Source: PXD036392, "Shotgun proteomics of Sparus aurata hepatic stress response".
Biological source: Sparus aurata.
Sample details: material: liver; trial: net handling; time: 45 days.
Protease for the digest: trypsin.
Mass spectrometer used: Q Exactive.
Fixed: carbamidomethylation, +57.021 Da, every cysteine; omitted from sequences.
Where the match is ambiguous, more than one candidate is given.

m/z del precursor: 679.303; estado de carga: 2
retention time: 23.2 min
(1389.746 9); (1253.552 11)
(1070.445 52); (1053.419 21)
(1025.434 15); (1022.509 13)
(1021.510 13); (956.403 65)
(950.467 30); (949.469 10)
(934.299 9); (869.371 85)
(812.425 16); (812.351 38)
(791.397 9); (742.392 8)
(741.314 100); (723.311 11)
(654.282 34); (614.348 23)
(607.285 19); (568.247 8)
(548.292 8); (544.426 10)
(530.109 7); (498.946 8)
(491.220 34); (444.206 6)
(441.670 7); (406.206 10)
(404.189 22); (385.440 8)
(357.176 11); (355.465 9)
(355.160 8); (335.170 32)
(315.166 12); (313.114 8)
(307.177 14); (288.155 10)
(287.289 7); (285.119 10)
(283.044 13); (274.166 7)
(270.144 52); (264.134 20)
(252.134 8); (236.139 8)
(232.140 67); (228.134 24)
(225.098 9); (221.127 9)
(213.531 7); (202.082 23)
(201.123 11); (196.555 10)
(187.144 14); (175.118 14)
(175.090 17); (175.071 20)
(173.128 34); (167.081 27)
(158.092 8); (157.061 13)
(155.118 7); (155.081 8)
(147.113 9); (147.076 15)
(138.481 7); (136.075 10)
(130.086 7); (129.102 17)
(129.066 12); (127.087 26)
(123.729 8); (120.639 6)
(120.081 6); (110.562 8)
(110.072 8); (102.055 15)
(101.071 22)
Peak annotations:
741.314	y7
869.371	y9
232.140	y2
956.403	y10
270.144	b3-H2O
1070.445	y11
812.351	y8
491.220	y5
654.282	y6
173.128	internal-SL-CO
228.134	internal-LN
202.082	internal-NS
101.071	internal-GA-CO
404.189	y4
1053.419	y11-NH3
175.071	b2
147.076	a2
175.118	y1
157.061	b2-H2O
129.066	internal-GA
315.166	internal-SLN
201.123	internal-SL
136.075	Imm-Y
288.155	b3
158.092	y1-NH3
Peptide matches:
1. SSLNSGASYSGN(+0.98)GR - 99%
Elemental formula: C53H84N18O24; Monoisotopic mass: 1356.5906 Da; Intensity explained: 55%; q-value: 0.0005; Protein: Dolichyl-diphosphooligosaccharide--protein glycosyltransferase subunit STT3B (STT3B, A0A671VNG1); Organism: Sparus aurata; Precursor neutral mass: 1356.591 Da; Residues whose order the peaks leave open: G11-N12